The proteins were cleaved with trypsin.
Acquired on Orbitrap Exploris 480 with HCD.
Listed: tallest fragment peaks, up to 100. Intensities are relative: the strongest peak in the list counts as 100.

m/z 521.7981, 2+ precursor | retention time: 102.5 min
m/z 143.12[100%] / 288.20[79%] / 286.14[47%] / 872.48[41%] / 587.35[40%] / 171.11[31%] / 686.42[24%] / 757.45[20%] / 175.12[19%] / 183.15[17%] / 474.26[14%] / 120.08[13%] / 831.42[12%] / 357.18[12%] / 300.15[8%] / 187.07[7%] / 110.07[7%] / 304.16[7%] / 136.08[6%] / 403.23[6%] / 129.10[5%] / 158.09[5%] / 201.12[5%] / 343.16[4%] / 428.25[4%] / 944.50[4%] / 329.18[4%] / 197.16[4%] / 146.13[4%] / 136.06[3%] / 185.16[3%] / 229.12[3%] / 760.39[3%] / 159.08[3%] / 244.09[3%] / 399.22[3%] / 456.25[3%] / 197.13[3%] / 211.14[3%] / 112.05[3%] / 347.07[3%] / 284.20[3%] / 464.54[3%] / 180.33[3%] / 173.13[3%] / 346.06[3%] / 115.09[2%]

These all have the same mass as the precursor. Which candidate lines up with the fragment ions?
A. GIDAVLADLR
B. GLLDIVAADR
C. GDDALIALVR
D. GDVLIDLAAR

A; GIDAVLADLR. Matched b and y ions stand at 12 for A, 5 for B, 1 for C and 1 for D.

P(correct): 0.99
Annotation: 143.12 is a(2) | 288.20 is y(2) | 286.14 is b(3) | 872.48 is y(8) | 587.35 is y(5) | 171.11 is b(2) | 686.42 is y(6) | 757.45 is y(7) | 175.12 is y(1) | 474.26 is y(4) | 357.18 is b(4) | 300.15 is internal IDA | 187.07 is internal DA | 403.23 is y(3) | 158.09 is y(1)-NH3 | 201.12 is internal ID-CO | 428.25 is a(5) | 329.18 is a(4) | 229.12 is internal ID | 159.08 is internal DA-CO | 399.22 is internal IDAV | 456.25 is b(5) | 284.20 is internal AVL